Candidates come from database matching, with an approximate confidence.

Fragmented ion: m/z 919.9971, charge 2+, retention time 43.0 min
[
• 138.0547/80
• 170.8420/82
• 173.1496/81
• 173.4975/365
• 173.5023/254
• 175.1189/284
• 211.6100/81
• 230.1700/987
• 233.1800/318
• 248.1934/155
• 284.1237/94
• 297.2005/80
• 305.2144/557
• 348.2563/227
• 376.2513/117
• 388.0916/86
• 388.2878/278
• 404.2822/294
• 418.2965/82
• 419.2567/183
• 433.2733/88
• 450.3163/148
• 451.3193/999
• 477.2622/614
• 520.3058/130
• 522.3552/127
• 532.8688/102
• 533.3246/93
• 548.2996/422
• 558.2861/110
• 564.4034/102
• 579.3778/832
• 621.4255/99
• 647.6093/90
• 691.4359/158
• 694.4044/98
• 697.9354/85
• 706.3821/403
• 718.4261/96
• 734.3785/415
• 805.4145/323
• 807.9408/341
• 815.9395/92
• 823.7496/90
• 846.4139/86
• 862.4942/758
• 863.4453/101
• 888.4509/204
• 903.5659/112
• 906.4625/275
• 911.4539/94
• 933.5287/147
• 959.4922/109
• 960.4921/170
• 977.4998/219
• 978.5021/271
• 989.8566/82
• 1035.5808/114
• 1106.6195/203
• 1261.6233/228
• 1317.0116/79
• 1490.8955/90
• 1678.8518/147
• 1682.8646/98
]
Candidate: [TMTpro]-GDAWATAPADGAK[TMTpro] (99%)
Theoretical neutral mass: 1837.9820 Da
Precursor error: -1.3 ppm
Share of listed intensity explained: 49%
Bond coverage: 10 of 12
Protein's organism: Rattus norvegicus
Residues the ladder does not order: G1-D2, P8-A9
Ion assignments: 284.1237 = internal PAD; 305.2144 = tag ion; 451.3193 = y(1); 477.2622 = b(2); 520.3058 = a(3); 522.3552 = y(2); 548.2996 = b(3); 579.3778 = y(3); 694.4044 = y(4); 706.3821 = a(4); 734.3785 = b(4); 805.4145 = b(5); 862.4942 = y(6); 888.4509 = b(6)-18; 906.4625 = b(6); 933.5287 = y(7); 959.4922 = b(7)-18; 977.4998 = b(7); 978.5021 = b(7) 13C

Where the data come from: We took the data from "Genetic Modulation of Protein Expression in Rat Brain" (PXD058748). Source organism: Rattus norvegicus. Digestion was done with trypsin. How were the spectra acquired? On Orbitrap Fusion, using HCD.